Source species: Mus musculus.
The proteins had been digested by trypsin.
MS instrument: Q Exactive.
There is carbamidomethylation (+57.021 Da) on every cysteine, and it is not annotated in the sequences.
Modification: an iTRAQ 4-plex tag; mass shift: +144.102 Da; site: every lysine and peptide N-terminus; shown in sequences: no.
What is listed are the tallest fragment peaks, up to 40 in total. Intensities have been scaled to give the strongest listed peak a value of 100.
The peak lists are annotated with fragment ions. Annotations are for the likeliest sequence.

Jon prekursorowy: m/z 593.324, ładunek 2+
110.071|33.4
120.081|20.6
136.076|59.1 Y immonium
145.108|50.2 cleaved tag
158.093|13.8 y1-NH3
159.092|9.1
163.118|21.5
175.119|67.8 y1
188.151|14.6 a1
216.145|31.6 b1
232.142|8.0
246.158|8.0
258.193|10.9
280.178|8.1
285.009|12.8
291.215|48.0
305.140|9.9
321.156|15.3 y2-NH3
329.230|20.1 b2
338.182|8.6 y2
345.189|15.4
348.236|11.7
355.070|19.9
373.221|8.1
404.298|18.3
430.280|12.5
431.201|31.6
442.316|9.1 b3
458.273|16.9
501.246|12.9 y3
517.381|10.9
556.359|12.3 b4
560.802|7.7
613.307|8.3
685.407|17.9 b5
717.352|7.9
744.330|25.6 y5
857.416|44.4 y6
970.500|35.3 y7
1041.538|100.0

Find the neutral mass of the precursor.
1184.633 Da, calculated as (m/z − 1.00728) × 2.

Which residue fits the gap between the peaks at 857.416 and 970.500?
The two peaks differ by 113.084; this matches leucine or isoleucine (L/I), residue mass 113.084.

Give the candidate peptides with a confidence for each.
AILNEYYR (0.99)